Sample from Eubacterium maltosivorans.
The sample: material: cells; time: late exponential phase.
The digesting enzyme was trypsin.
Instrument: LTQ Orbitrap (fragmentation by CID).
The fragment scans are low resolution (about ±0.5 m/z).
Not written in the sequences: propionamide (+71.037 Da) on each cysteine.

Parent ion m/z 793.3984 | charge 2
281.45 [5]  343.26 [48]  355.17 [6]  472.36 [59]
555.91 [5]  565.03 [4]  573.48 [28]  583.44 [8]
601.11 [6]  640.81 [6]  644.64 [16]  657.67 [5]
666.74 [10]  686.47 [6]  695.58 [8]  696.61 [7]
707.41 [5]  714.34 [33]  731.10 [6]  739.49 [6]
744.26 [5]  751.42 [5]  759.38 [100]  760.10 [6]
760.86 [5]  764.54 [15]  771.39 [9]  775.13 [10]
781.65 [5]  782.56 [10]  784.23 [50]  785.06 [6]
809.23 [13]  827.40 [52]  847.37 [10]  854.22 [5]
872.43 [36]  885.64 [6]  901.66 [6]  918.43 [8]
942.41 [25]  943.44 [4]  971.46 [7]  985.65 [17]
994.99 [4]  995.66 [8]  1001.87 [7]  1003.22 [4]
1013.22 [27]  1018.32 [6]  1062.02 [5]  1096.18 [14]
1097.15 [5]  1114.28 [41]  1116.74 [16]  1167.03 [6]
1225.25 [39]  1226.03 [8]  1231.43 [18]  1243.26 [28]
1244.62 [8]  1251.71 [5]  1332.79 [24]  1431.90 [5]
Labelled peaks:
343.26: y_3 +PAR
472.36: y_4 +E
573.48: y_5 +T
759.38: y_7 +DA
872.43: y_8 +I
985.65: y_9 +L
1116.74: y_10 +M
1231.43: y_11 +D
1332.79: y_12 +T
666.74: y_12++
1431.90: y_13 +V
355.17: b_4
601.11: b_6 +DM
714.34: b_7 +L
827.40: b_8 +I
942.41: b_9 +D
1114.28: b_11 +AT
583.44: b_6-H2O
809.23: b_8-H2O
995.66: b_10-H2O
784.23: precursor-H2O++
943.44: b_9 iso1
Proposed sequence: GPVTDMLIDATEPAR (confidence 0.99)
Chemical formula: C67H112N18O24S
Calculated monoisotopic mass: 1584.7818 Da
Intensity explained: 63%
Bond coverage: 11 of 14
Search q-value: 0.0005
Protein: Uncharacterized protein (CPZ25_000625, A0A4P9C3F6)
Species: Eubacterium maltosivorans
Observed mass: 1584.782 Da
Order taken from the database: G1-P2, P13-R15